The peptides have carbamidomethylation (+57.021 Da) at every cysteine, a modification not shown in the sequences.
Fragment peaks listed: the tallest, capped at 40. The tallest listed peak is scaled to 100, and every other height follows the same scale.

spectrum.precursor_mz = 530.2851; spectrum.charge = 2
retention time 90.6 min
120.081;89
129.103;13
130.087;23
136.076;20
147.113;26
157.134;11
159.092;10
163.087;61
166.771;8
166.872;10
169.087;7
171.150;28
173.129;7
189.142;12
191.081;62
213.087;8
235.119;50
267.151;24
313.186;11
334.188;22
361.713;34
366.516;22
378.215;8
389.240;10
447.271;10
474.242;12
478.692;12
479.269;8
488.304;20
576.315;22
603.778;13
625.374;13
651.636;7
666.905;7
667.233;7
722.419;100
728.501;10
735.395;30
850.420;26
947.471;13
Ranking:
* (carb)-FFPHVLEK	0.99
Mods: carbamylation on the N-terminus | Chemical formula: C52H74N12O12 | Calculated mass: 1058.5549 Da | Cleavages seen: 6 of 7 | From protein: DNA replication complex GINS protein SLD5 (GINS4, Q9BRT9) | Residues: 103-110 | Residues whose order the peaks leave open: L6-E7
Assignments:
147.113 → y1
389.240 → y3
488.304 → y4
625.374 → y5
313.186 → y5^2
722.419 → y6
361.713 → y6^2
191.081 → b1
129.103 → y1-18
130.087 → y1-17
163.087 → a1
235.119 → int(PH)
334.188 → int(PHV)
447.271 → int(PHVL)
576.315 → int(PHVLE)
120.081 → imm F

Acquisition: Sample source (organism): Homo sapiens. Conditions of this sample: run type: fraction series; strain: HEK293; material: cells; dose: 25 µg peptide; fraction: 03. Proteolysis was carried out with trypsin. Precursors were fragmented using HCD.